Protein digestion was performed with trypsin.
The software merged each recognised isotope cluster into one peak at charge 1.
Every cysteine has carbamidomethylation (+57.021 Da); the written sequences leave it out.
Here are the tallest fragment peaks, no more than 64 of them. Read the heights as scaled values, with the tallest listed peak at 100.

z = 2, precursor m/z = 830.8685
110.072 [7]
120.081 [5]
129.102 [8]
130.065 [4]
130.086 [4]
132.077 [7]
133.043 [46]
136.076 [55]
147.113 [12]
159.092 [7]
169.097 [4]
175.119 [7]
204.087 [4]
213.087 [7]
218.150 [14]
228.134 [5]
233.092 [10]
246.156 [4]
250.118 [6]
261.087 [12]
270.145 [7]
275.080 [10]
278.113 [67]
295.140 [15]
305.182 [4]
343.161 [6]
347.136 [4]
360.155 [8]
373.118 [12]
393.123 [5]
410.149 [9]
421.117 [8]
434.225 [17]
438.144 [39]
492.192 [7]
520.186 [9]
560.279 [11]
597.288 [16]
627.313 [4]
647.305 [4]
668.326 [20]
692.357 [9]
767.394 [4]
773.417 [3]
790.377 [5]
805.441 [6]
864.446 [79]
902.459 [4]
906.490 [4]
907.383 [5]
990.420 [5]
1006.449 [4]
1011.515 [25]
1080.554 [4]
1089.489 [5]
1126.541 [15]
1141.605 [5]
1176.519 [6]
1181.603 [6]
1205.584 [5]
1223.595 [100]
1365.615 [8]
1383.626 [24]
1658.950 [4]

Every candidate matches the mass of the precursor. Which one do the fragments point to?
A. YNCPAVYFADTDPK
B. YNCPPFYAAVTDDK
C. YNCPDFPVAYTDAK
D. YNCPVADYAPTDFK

Candidate C: YNCPDFPVAYTDAK. Looking at matched b and y ions, we get 6 for A, 6 for B, 13 for C and 6 for D.

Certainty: confident
Fragment annotation: 147.113 (y(1)), 218.150 (y(2)), 434.225 (y(4)), 597.288 (y(5)), 668.326 (y(6)), 767.394 (y(7)), 864.446 (y(8)), 1011.515 (y(9)), 1126.541 (y(10)), 1223.595 (y(11)), 1383.626 (y(12)), 278.113 (b(2)), 438.144 (b(3)), 129.102 (y(1)-H2O), 130.086 (y(1)-NH3), 1205.584 (y(11)-H2O), 1365.615 (y(12)-H2O), 261.087 (b(2)-NH3), 421.117 (b(3)-NH3), 250.118 (a(2)), 410.149 (a(3)), 213.087 (internal PD), 275.080 (internal NC), 360.155 (internal PDF), 373.118 (internal CPD), 520.186 (internal CPDF), 627.313 (internal PDFPVA), 647.305 (internal PVAYTD), 120.081 (F immonium), 133.043 (C(cam) immonium), 136.076 (Y immonium)